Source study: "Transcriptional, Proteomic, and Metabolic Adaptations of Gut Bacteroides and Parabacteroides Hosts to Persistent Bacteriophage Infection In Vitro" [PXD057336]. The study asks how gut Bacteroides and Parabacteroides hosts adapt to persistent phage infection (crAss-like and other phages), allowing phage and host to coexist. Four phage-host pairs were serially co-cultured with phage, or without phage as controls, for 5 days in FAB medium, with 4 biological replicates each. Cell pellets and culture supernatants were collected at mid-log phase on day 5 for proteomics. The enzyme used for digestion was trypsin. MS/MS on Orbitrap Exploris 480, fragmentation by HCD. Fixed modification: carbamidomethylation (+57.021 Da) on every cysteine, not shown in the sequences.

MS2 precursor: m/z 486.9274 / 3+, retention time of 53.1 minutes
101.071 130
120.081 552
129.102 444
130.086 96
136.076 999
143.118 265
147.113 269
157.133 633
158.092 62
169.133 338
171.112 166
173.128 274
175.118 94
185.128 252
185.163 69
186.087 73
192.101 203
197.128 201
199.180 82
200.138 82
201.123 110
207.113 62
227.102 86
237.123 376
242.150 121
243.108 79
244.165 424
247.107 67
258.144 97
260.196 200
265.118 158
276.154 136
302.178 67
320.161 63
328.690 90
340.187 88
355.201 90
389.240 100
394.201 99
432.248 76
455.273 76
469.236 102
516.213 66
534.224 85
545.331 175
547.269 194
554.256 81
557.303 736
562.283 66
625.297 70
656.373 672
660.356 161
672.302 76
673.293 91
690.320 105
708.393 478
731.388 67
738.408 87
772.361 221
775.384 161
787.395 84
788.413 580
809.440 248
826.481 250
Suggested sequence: FNGQSVGIVANQPK
Confidence: firm
Modifications: none
Error: -1.6 ppm
Explained intensity: 33%
Bonds covered: 7 of 13
Neutral mass: 1457.760 Da
Order not shown by the fragments: F1-S5, A10-Q12
Peak identities:
- imm(Q), 101.071
- imm(F), 120.081
- y1-H2O, 129.102
- y1-NH3, 130.086
- y1, 147.113
- y2, 244.165
- y6^2, 328.690
- y3-NH3, 355.201
- y4-NH3, 469.236
- b5-H2O, 516.213
- b5, 534.224
- y5, 557.303
- y6, 656.373
- b7-H2O, 672.302
- b7-NH3, 673.293
- b7, 690.320
- y8, 826.481